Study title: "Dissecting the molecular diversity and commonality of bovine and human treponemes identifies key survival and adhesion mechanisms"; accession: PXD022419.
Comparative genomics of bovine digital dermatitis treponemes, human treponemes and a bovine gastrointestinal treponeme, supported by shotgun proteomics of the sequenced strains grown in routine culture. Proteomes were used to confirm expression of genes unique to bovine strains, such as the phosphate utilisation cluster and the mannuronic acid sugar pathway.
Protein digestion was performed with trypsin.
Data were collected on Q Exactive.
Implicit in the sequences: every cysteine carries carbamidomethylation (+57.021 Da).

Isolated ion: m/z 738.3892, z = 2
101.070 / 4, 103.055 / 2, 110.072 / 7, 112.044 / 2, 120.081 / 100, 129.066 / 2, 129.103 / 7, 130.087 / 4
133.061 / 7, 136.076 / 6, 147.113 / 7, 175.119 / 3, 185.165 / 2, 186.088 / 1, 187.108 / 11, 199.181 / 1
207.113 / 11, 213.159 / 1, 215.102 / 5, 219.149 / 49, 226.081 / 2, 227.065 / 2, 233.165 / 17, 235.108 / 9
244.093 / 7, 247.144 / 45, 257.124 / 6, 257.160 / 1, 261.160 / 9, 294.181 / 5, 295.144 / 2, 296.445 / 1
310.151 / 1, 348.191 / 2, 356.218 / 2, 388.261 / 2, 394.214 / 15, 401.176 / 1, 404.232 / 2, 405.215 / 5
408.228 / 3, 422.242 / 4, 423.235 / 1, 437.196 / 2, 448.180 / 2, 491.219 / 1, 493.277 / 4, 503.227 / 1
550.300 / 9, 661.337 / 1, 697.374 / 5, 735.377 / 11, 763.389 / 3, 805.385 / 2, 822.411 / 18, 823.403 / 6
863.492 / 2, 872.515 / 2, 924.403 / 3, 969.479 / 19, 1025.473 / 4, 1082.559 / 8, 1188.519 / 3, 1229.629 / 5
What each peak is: 147.113 = y1, 294.181 = y2, 422.242 = y3, 493.277 = y4, 550.300 = y5, 735.377 = y7, 822.411 = y8, 969.479 = y9, 1082.559 = y10, 1229.629 = y11, 247.144 = b2, 394.214 = b3, 129.103 = y1-18, 130.087 = y1-17, 404.232 = y3-18, 405.215 = y3-17, 661.337 = y6-17, 805.385 = y8-17, 219.149 = a2, 129.066 = int GA, 186.088 = int GQ, 207.113 = int FS-28, 233.165 = int FL-28, 235.108 = int FS, 257.124 = int QGA, 261.160 = int FL, 348.191 = int LFS, 408.228 = int FLF, 101.070 = imm. Q, 120.081 = imm. F
Call: FVFLFSGQGAQFK
Estimated confidence: very high, 99%
Formula: C73H102N16O17 | Monoisotopic mass: 1474.7609 Da | Mass error: +2.0 ppm | Measured neutral mass: 1474.764 Da | Order not fixed by the main ion series: F1-V2, G7-Q8